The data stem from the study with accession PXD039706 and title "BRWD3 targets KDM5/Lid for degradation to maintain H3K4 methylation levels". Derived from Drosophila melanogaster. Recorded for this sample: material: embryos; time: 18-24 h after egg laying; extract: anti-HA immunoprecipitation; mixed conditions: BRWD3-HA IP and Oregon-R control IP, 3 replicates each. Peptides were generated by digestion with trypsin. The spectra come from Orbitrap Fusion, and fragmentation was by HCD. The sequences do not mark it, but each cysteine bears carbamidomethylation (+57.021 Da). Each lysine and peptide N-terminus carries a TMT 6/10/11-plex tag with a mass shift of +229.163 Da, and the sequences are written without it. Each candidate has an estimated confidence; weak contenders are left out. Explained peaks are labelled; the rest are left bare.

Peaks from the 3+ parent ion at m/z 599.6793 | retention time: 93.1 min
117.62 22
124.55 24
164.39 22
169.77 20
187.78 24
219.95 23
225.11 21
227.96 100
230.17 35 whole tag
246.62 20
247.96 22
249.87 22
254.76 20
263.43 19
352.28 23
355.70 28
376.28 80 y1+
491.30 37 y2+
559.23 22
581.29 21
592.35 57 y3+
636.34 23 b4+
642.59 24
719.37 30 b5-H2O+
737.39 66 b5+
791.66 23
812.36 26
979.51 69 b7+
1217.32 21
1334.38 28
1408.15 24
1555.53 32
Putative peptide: MFGATLEIITDK
Certainty: firm, 99%
Alternative assignments: n/a
Modified residues: only the fixed ones
Elemental formula: C76[13C]8H139N15[15N]2O23S
Matched intensity: 39%
Bonds covered: 6 of 11
Protein: Eukaryotic peptide chain release factor subunit 1 (eRF1, Q9VPH7)
Species: Drosophila melanogaster